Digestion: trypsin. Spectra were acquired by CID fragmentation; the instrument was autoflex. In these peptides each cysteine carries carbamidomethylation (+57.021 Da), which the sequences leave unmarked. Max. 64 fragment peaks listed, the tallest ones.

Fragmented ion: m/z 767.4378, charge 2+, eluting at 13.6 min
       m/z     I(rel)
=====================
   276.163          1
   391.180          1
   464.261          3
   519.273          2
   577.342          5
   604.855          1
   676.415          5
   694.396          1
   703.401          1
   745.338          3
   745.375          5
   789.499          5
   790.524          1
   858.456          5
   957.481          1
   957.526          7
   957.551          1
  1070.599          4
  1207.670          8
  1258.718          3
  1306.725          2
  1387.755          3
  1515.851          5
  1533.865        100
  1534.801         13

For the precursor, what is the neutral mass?
Neutral mass = 2 × (m/z − 1.00728) = 1532.861 Da.

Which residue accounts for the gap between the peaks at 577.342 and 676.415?
That is a gap of 99.073, so it matches valine (V) (residue mass 99.068).

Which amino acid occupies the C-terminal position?
Lysine [K].

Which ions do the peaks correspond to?
391.180 (y3), 519.273 (y4), 745.375 (y6), 858.456 (y7), 957.526 (y8), 1070.599 (y9), 1207.670 (y10), 1306.725 (y11), 464.261 (b5), 577.342 (b6), 676.415 (b7), 789.499 (b8), 1258.718 (b12), 1387.755 (b13), 1533.865 (precursor)

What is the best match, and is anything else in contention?
VGAVHLVLPEKDEK, probability 0.99

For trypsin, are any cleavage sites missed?
Cleavage was missed after K11, for a total of 1.